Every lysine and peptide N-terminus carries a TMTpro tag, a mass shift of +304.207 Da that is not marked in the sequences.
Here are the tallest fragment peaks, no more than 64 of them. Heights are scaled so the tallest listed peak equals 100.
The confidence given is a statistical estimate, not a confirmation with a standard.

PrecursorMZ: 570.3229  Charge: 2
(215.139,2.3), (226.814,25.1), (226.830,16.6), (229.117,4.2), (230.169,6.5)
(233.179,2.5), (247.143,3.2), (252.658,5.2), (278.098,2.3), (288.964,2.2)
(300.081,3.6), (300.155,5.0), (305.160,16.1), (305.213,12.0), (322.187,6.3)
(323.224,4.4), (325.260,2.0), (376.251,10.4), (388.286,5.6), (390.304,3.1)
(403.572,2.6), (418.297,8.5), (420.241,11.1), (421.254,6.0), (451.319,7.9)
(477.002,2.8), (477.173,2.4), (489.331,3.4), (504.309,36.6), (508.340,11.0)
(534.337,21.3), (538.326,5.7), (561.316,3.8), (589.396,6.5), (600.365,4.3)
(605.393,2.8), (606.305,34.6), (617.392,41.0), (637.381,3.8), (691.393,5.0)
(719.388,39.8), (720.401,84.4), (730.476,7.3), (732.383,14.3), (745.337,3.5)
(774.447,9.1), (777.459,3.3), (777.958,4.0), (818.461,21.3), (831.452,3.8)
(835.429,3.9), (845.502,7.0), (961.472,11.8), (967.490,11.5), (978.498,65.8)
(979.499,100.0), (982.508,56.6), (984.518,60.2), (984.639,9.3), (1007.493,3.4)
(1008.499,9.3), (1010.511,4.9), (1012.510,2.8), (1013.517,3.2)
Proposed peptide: DGEIVFR
Reliability: favoured, 80%
Next best: something unlisted (outside chance, 20%)
Identified fragments: GEI internal 300.155 | y2-NH3 305.160 | whole tag 305.213 | y2 322.187 | b1 420.241 | y3 421.254 | y4 534.337 | prec-H2O 2+ 561.316 | b3 606.305 | a4 691.393 | b4 719.388 | y6 720.401 | b5 818.461

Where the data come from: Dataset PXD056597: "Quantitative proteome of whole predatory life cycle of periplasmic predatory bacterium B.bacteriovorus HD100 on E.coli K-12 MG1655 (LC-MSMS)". The sample is from Bdellovibrio bacteriovorus HD100. Recorded for this sample: strain: HD100 and K-12 MG1655; material: cell pellet; genotype: wild type; medium: Ca/HEPES buffer. The protease used was trypsin. Instrument used: Orbitrap Fusion Lumos.